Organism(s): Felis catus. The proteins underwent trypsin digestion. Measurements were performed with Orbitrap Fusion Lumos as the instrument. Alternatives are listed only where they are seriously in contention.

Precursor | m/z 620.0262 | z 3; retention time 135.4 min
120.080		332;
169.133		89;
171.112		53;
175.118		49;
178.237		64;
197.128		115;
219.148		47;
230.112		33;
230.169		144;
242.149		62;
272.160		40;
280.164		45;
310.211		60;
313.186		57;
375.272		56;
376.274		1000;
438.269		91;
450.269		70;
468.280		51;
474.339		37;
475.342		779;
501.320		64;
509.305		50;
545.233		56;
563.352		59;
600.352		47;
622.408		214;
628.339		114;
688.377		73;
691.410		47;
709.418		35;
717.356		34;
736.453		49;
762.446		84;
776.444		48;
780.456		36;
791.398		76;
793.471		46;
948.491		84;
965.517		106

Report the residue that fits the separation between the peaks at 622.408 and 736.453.
The residue matching the gap of 114.045 is asparagine (N), residue mass 114.043.

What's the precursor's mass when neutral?
Using (m/z − 1.00728) × 3, the mass is 1857.057 Da.

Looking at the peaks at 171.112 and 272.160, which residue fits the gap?
A gap of 101.048 fits threonine (T), residue mass 101.048.

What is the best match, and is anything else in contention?
LGTPVLQALGDGNFVK(+229.16)
How sure: 99%
Other possibilities: nothing close

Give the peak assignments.
120.080 (immonium F), 169.133 (int PV-CO), 171.112 (b2), 197.128 (int PV), 230.169 (whole tag), 242.149 (int LQ), 272.160 (b3), 310.211 (int PVL), 313.186 (int LQA), 376.274 (y1), 438.269 (int PVLQ), 450.269 (b5-H2O), 468.280 (b5), 475.342 (y2), 509.305 (int PVLQA), 563.352 (b6-H2O), 622.408 (y3), 691.410 (b7-H2O), 709.418 (b7), 736.453 (y4), 762.446 (b8-H2O), 776.444 (y5-NH3), 780.456 (b8), 793.471 (y5), 948.491 (y7-NH3), 965.517 (y7)

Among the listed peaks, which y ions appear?
y1, y2, y3, y4, y5 and y7.

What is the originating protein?
phosphoenolpyruvate carboxykinase (GTP) (PCK2, A0ABI7ZXR9), residues 194 to 209.

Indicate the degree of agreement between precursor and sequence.
Compared with the calculated m/z (620.0260), the error amounts to +0.3 ppm.